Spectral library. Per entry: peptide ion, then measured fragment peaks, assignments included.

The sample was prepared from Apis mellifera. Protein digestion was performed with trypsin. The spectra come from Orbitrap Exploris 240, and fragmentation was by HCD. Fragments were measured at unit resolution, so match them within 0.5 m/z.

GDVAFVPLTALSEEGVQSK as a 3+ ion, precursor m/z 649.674
(863.48 53) "y8"
(709.47 38)
(647.31 30) "y6"
(632.40 39)
(519.35 28)
(518.36 47) "y5"
(478.30 29)
(436.21 28)
(435.21 66)
(434.24 29)
(433.16 52)
(431.23 30)
(419.28 28)
(403.20 28)
(397.29 29)
(391.24 37)
(383.22 51)
(373.25 29)
(365.29 32)
(362.29 35) "y3"
(355.26 33)
(345.30 44)
(344.27 40)
(343.20 36) "b4"
(318.23 28)
(316.24 28)
(315.29 44)
(312.26 38)
(300.22 35)
(298.23 42)
(297.24 40)
(294.26 47)
(277.18 39)
(273.13 29)
(272.18 67) "b3"
(261.25 39)
(249.22 50)
(245.18 29)
(244.19 46)
(243.20 47)
(234.26 50) "y2"
(233.23 47)
(229.21 41)
(228.20 52)
(227.26 46)
(219.24 62)
(217.22 33)
(215.23 47)
(213.23 35)
(212.24 33)
(211.22 53)
(201.17 45)
(200.22 28)
(199.21 52)
(187.21 48)
(185.22 43)
(183.23 100)
(175.30 31)
(173.24 54)
(171.14 34)
(169.21 29)
(159.24 32)
(157.18 29)
(147.25 52) "y1"
Confidence: very strong

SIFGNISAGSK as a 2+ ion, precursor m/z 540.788
(881.54 12) "y9 iso1"
(880.50 21) "y9"
(734.46 7) "y8 iso1"
(733.50 21) "y8"
(676.40 9) "y7"
(558.36 6)
(523.26 6)
(449.23 18) "y5"
(447.35 6)
(375.16 5)
(362.27 11) "y4"
(355.22 6)
(348.21 5) "b3"
(319.21 11)
(313.21 7)
(312.21 7)
(295.24 7)
(294.24 5)
(291.19 11) "y3"
(280.15 7)
(279.17 10)
(277.20 17)
(276.22 17)
(262.23 5)
(261.18 7)
(252.11 5)
(251.17 23)
(247.16 6)
(245.15 5)
(242.14 7)
(235.07 6)
(234.18 6) "y2"
(233.21 9)
(231.18 6)
(229.22 8)
(228.16 6)
(227.24 7)
(219.19 15)
(217.19 5) "y2-NH3"
(215.21 6)
(214.16 5)
(213.19 6)
(212.16 5)
(201.19 22) "b2"
(200.21 6)
(199.30 9)
(197.21 5)
(187.17 13)
(185.18 8)
(183.21 8) "b2-H2O"
(175.21 7)
(174.21 9)
(173.54 7)
(173.18 100) "a2"
(169.17 6)
(159.17 7)
(147.17 13) "y1"
(136.15 17)
(130.20 9)
(129.18 15) "y1-H2O"
(128.18 5)
(121.19 5)
(120.20 48) "imm. F"
(110.13 9)
Confidence: very strong

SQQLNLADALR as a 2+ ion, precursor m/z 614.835
(1014.69 28) "y9 iso1"
(1013.60 49) "y9"
(886.54 30) "y8 iso1"
(885.56 49) "y8"
(810.50 36)
(772.48 67) "y7"
(701.44 38)
(692.43 41)
(658.42 35) "y6"
(597.35 30)
(545.36 44) "y5"
(496.27 41)
(489.28 32)
(429.20 29)
(428.21 42)
(385.30 31)
(372.21 32)
(371.10 29)
(359.25 85) "y3"
(355.18 41)
(344.16 44) "b3"
(331.28 31)
(327.24 41)
(315.18 78)
(314.15 34)
(313.12 62)
(287.15 38)
(286.15 37)
(285.15 43)
(258.24 47)
(256.27 36)
(253.18 59)
(244.15 45)
(242.17 36)
(240.14 27)
(239.21 42)
(235.17 33)
(233.24 28)
(229.12 41)
(228.11 30)
(227.15 36)
(223.15 27)
(216.21 100) "b2"
(215.21 39)
(214.20 34)
(213.13 28)
(211.16 36)
(201.19 50)
(199.16 54)
(197.23 31)
(187.15 40)
(185.24 43)
(183.24 71)
(181.10 54)
(175.15 82) "y1"
(171.21 27)
(159.19 29)
(157.15 36) "y1-H2O"
(156.13 32)
(147.15 44)
(136.20 78)
(130.15 46)
(129.17 64)
(120.24 62)
Confidence: very strong

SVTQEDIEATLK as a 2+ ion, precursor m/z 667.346
(1148.68 6) "y10 iso1"
(1147.66 10) "y10"
(1106.72 5)
(1030.58 7) "y9-NH3 iso1"
(1029.55 8) "y9-NH3"
(919.57 16) "y8 iso1"
(918.59 30) "y8"
(790.51 6) "y7 iso1"
(789.47 16) "y7"
(674.55 12) "y6"
(641.35 10)
(561.36 20) "y5"
(512.31 7)
(474.25 6)
(469.31 7)
(441.28 7)
(433.32 5) "y4 iso1"
(432.34 22) "y4"
(397.29 9)
(361.26 16) "y3"
(359.28 10)
(356.20 5)
(324.22 5)
(296.27 5)
(288.14 9) "b3"
(284.18 6)
(270.25 8) "b3-H2O"
(260.28 12) "y2"
(258.23 6)
(245.12 6)
(244.14 7)
(243.17 6)
(242.21 7) "y2-H2O"
(234.25 5)
(230.23 32)
(227.17 12)
(215.18 7)
(213.13 7)
(212.17 7)
(211.19 6)
(209.19 6)
(202.21 9)
(201.18 14)
(200.18 9)
(199.23 19)
(195.14 13)
(188.15 5)
(187.16 40) "b2"
(186.22 7)
(185.15 9)
(183.18 9)
(181.07 5)
(175.20 6)
(173.15 10)
(162.22 9)
(160.14 6)
(159.18 100) "a2"
(157.18 6)
(147.19 27) "y1"
(136.14 13)
(130.14 11)
(129.16 17) "y1-H2O"
(120.20 8)
(119.13 16)
Confidence: very strong

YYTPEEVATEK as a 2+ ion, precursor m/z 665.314
(1004.57 11)
(1003.61 4) "y9"
(904.56 6)
(903.52 24)
(902.54 13) "y8"
(806.50 6)
(805.48 6) "y7"
(677.37 8)
(676.45 6) "y6"
(590.35 6)
(548.30 6)
(547.32 8) "y5"
(528.31 4)
(526.21 4)
(458.21 4)
(457.27 6)
(456.26 4)
(455.26 9)
(452.79 4)
(452.27 11)
(449.33 8)
(448.30 15) "y4"
(430.25 5) "y4-H2O"
(429.24 4)
(428.27 8) "b3"
(383.25 4)
(378.29 5)
(377.23 8) "y3"
(371.24 4)
(358.22 4)
(357.21 8)
(356.23 13)
(329.21 6)
(328.14 17)
(327.19 25) "b2"
(311.27 4)
(301.19 8)
(300.21 34)
(299.17 76) "a2"
(272.20 4)
(266.19 5)
(265.20 8) "y5-H2O²⁺"
(259.13 5)
(258.20 7) "y2-H2O"
(254.25 4)
(242.19 4)
(237.18 4)
(228.13 5)
(227.16 12)
(215.17 4)
(213.20 4)
(201.21 5)
(199.19 9)
(187.15 5)
(181.20 4)
(173.23 6)
(171.09 5)
(159.14 6)
(147.19 13) "y1"
(137.12 16)
(136.16 100)
(130.17 7)
(129.22 8) "y1-H2O"
(120.17 4)
Confidence: very strong